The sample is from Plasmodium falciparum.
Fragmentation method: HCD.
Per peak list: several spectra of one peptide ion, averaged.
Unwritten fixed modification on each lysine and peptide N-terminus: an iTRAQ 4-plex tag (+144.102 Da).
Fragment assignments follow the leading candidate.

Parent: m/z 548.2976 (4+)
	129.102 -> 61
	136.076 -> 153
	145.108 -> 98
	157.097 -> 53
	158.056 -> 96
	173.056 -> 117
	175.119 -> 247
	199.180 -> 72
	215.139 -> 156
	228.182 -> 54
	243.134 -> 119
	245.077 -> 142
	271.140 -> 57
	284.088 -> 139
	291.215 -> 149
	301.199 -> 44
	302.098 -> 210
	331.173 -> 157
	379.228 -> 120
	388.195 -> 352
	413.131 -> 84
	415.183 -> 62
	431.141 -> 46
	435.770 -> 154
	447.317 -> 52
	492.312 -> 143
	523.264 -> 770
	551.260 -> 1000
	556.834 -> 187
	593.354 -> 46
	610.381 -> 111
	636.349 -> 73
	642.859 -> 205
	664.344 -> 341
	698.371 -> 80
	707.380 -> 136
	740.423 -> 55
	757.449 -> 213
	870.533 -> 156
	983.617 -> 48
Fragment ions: 136.076 -> imm. Y, 145.108 -> intact tag, 173.056 -> DG internal, 175.119 -> y1, 215.139 -> IE-CO internal, 243.134 -> IE internal, 245.077 -> DE internal, 284.088 -> EGD-H2O internal, 302.098 -> EGD internal, 331.173 -> b2, 379.228 -> y4^2, 388.195 -> b3, 415.183 -> IEGD internal, 431.141 -> EGDE internal, 435.770 -> y5^2, 447.317 -> y2, 492.312 -> y6^2, 523.264 -> a4, 551.260 -> b4, 556.834 -> y7^2, 593.354 -> y3-NH3, 610.381 -> y3, 636.349 -> a5, 642.859 -> y9^2, 664.344 -> b5, 698.371 -> y10-H2O^2, 707.380 -> y10^2, 740.423 -> y4-NH3, 757.449 -> y4, 870.533 -> y5, 983.617 -> y6
Suggested sequence: ADGYIIEGDELLFYKR (99%)
Mods: only the fixed ones
Calculated mass: 2189.1612 Da
Matched intensity: 90%
Bond coverage: 13 of 15
Residues the ladder does not order: A1-D2, G8-D9